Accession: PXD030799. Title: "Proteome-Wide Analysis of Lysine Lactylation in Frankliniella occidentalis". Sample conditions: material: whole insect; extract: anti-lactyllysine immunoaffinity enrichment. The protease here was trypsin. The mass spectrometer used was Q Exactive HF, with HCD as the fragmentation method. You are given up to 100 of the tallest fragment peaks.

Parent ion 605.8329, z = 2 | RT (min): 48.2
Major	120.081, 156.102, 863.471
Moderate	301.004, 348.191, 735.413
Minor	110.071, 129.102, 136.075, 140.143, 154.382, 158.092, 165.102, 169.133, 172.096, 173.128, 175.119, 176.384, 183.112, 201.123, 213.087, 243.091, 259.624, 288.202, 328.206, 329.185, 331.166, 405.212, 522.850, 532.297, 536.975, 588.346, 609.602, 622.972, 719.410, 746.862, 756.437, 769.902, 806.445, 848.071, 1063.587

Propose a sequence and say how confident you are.
FK[Lactyl]GAFSNVLR
Match confidence: 0.90

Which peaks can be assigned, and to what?
120.081 -> F immonium, 158.092 -> y1-NH3, 175.119 -> y1, 288.202 -> y2, 331.166 -> b2-NH3, 348.191 -> b2, 405.212 -> b3, 532.297 -> y9 2+, 588.346 -> y5, 735.413 -> y6, 806.445 -> y7, 863.471 -> y8, 1063.587 -> y9

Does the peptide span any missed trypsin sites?
None were missed.

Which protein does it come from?
ADP/ATP translocase (LOC113203461, A0A6J1S5C5, Frankliniella occidentalis), residues 271 to 280 (shared; other genes: 1).